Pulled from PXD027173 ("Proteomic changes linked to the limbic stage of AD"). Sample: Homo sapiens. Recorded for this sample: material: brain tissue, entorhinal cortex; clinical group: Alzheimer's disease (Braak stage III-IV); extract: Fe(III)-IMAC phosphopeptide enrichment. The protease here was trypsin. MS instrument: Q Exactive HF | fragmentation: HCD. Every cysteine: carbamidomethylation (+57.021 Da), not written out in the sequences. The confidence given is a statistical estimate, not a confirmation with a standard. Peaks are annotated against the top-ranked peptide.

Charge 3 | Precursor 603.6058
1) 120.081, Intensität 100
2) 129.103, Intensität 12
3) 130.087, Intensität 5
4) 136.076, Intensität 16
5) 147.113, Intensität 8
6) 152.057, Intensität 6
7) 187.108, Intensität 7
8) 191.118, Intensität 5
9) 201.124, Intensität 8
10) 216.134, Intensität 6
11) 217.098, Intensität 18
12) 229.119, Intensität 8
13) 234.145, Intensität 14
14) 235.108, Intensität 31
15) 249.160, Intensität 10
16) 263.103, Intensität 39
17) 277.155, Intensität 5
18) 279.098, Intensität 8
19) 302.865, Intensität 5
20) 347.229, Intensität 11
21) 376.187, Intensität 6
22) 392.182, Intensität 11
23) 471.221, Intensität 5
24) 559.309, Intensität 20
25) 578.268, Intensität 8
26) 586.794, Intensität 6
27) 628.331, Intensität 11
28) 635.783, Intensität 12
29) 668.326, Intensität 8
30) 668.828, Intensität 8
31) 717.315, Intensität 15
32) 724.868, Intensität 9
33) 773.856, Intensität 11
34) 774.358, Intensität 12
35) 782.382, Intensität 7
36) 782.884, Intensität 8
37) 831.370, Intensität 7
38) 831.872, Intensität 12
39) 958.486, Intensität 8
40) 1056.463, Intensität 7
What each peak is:
147.11 → y1 +K
234.15 → y2 +S
347.23 → y3 +L
559.31 → y5 +PD
471.22 → y8^2 +SKS[+79.9663]
1056.46 → y9 +D
578.27 → y10^2 +V
635.78 → y11^2 +D
717.32 → y12^2 +Y
773.86 → y13^2 +L
831.37 → y14^2 +D
263.10 → b2 +FD
376.19 → b3 +L
129.10 → y1-H2O
130.09 → y1-NH3
216.13 → y2-H2O
628.33 → y6-H3PO4
958.49 → y9-H3PO4
586.79 → y11-H3PO4^2
668.33 → y12-H3PO4^2
724.87 → y13-H3PO4^2
782.38 → y14-H3PO4^2
235.11 → a2
201.12 → internal LS
229.12 → internal DL
249.16 → internal LY-CO
277.16 → internal LY
279.10 → internal YD
392.18 → internal DLY
120.08 → imm F
136.08 → imm Y
668.83 → y12-H3PO4^2 M+1
774.36 → y13^2 M+1
782.88 → y14-H3PO4^2 M+1
831.87 → y14^2 M+1
Best candidate: FDLYDVDSKS[+79.9663]PDLSK - high / FDLYDVDS[+79.9663]KSPDLSK - very low
Theoretical neutral mass: 1807.7917 Da
Error: +2.1 ppm
From protein: Copine-5 (CPNE5, Q9HCH3)
Location: 94-108
Observed mass: 1807.796 Da
Residues whose order the peaks leave open: S8-S10, P11-D12